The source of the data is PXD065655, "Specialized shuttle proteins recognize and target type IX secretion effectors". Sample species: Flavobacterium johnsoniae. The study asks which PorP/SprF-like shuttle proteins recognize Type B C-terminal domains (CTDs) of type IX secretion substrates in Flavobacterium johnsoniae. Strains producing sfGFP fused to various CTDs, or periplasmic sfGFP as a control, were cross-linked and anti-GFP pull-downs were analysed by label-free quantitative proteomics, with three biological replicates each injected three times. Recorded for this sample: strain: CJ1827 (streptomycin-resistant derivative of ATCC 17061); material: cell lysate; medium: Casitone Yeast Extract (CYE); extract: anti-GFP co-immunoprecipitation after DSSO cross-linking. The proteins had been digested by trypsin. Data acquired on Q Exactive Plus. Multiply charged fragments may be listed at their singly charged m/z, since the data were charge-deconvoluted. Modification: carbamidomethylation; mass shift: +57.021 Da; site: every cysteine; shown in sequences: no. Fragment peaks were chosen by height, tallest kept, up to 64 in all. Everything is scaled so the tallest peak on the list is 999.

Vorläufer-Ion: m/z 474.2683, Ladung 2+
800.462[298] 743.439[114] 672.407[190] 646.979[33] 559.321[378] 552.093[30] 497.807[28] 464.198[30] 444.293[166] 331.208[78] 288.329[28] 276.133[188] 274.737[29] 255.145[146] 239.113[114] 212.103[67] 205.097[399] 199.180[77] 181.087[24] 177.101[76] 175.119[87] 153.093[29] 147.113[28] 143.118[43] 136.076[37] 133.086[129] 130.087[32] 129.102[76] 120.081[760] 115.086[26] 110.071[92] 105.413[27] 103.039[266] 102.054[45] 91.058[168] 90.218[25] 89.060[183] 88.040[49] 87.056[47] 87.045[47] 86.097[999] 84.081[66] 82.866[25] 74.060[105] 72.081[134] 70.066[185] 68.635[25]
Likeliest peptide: no peptide assigned
Neutral mass: 946.522 Da